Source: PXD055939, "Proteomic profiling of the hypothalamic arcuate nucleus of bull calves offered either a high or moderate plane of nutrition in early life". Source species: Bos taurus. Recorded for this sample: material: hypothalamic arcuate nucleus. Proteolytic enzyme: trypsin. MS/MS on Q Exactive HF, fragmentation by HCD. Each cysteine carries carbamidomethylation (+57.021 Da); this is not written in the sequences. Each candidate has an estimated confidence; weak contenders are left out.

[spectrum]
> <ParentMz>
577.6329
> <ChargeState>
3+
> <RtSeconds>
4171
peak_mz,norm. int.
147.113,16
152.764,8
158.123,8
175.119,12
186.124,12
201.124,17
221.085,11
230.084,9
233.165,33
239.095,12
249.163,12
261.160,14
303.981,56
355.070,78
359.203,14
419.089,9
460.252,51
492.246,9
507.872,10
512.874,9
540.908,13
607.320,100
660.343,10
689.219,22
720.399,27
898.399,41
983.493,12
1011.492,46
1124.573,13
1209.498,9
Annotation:
mz,ion
175.119,y1
201.124,b2
233.165,internal-IF-28
261.160,internal-IF
359.203,y3
460.252,y4
607.320,y5
720.399,y6
898.399,b9
983.493,a10
1011.492,b10
1124.573,b11
Top candidate: LSHPEGYGGLIFTSPR
Certainty: good
Precursor mass error: -1.1 ppm
Matched intensity: 55%
Observed mass: 1729.877 Da